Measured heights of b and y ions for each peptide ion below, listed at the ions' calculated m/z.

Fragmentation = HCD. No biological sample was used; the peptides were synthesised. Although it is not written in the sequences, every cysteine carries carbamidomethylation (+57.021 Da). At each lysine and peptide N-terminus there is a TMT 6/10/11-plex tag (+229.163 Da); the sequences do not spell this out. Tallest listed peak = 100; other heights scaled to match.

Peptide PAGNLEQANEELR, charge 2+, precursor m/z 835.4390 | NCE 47
175.119 100 y1
288.203 78 y2
327.223 5 b1
398.260 32 b2
417.246 21 y3
455.282 23 b3
546.288 6 y4
569.324 71 b4
608.302 1 y10 2+
660.331 3 y5
682.409 27 b5
731.368 6 y6
811.451 26 b6
859.427 7 y7
939.510 9 b7
988.469 2 y8
1010.547 2 b8
1101.553 2 y9
1124.590 2 b9
1215.596 1 y10
1272.618 2 y11
1343.655 1 y12

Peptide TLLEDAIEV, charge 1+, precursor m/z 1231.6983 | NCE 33
331.218 23 b1
444.302 37 b2
557.386 30 b3
686.429 28 b4
801.456 100 b5
872.493 69 b6
985.577 32 b7
1114.619 22 b8

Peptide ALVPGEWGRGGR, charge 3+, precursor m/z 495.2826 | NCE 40
145.085 4 y3 2+
175.119 14 y1
232.140 2 y2
251.646 4 y5 2+
289.162 16 y3
301.207 47 b1
344.686 41 y6 2+
409.207 3 y7 2+
414.291 100 b2
437.718 1 y8 2+
445.263 2 y4
486.244 52 y9 2+
502.284 4 y5
513.360 76 b3
535.778 11 y10 2+
592.320 6 y11 2+
598.343 1 b9 2+
655.364 4 b11 2+
667.434 11 b5
688.364 5 y6
796.477 10 b6
817.406 2 y7
874.428 4 y8
971.481 30 y9
1070.549 2 y10

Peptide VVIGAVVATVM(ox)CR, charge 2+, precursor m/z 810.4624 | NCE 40
175.119 27 y1
329.239 100 b1
335.150 11 y2
428.307 74 b2
541.391 24 b3
598.413 20 b4
669.450 37 b5
768.518 40 b6
867.586 16 b7
938.624 9 b8
1039.671 4 b9